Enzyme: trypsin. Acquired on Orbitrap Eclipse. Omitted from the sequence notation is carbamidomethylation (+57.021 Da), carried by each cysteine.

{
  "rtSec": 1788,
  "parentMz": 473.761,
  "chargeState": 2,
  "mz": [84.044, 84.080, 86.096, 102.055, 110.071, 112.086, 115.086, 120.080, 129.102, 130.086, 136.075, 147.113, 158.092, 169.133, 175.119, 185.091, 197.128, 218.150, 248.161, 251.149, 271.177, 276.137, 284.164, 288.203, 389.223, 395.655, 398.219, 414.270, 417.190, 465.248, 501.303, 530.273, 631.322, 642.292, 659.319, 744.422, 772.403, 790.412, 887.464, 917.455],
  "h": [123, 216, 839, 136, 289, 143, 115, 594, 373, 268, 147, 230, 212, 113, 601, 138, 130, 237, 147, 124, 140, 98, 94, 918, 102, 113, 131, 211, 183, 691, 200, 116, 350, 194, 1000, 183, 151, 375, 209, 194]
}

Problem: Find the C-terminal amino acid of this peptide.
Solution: Arginine, written R.

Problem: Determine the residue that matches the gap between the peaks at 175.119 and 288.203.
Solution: They sit 113.084 apart, and that matches leucine or isoleucine (L/I) (residue mass 113.084).

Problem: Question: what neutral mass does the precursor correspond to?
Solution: The expression (m/z − 1.00728) × 2 evaluates to 945.507 Da.

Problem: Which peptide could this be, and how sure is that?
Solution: RMELELR (prob. 99%)

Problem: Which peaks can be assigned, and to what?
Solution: 84.044 = imm E-H2O, 86.096 = imm L/I, 102.055 = imm E, 112.086 = imm R-NH3, 158.092 = y1-NH3, 175.119 = y1, 271.177 = y2-NH3, 288.203 = y2, 417.190 = b3, 465.248 = p-NH3++, 530.273 = b4, 631.322 = a5, 642.292 = b5-NH3, 659.319 = b5, 772.403 = b6, 790.412 = y6

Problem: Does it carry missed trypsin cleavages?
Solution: n = 1; after R1.